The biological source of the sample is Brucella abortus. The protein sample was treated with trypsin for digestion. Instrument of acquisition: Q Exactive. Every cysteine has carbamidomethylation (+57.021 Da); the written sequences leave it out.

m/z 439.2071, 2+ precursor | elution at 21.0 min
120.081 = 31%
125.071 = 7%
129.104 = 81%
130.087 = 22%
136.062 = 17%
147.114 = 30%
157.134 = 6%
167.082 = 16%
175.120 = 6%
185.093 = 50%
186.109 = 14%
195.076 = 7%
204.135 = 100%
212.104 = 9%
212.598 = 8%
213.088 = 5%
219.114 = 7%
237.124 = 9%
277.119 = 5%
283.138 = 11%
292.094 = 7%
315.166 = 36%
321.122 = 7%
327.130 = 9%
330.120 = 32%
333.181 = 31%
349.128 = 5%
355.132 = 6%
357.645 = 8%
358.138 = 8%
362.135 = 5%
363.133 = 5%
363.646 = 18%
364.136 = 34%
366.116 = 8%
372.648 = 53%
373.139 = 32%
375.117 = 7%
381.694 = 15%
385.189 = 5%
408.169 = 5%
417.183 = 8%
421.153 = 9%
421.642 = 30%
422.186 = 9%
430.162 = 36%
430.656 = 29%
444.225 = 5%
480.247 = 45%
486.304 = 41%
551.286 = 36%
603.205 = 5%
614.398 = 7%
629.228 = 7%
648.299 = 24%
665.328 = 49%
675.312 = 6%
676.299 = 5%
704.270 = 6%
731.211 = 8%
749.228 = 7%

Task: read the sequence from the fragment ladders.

The precursor m/z of 439.2071 at charge 2+ translates to a neutral mass of 876.400 Da.

y ions in order from the C-terminus, measured from water plus a proton (19.018):
y1 147.114: +128.096 = K
y2 204.135: +57.021 = G
y3 333.181: +129.046 = E
y4 480.247: +147.066 = F
y5 551.286: +71.039 = A
y6 665.328: +114.042 = N
How far from the last y ion to MH+? 212.08 = a gap, perhaps D + P

The b-ion series, read from the N-terminus, with a start of 1.007 (one proton):
b2 213.088: +212.081 = a gap, perhaps D + P
b3 327.130: +114.042 = N

Combined: <212.081>NAFEGK. These steps give only the mass of each gap.

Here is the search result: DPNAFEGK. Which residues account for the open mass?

The gap of 212.081 is DP, calculated 212.080.
Whole peptide: calculated 876.398 Da, measured 876.400.

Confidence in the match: firm
Peak labels: y1 at 147.11, y2 at 204.14, y3 at 333.18, y4 at 480.25, y5 at 551.29, y6 at 665.33, y7++ at 381.69, b2 at 213.09, b3 at 327.13, y1-H2O at 129.10, y1-NH3 at 130.09, y3-H2O at 315.17, y6-NH3 at 648.30, b2-H2O at 195.08, a2 at 185.09, internal PN at 212.10, internal AF at 219.11, internal FE at 277.12, immonium F at 120.08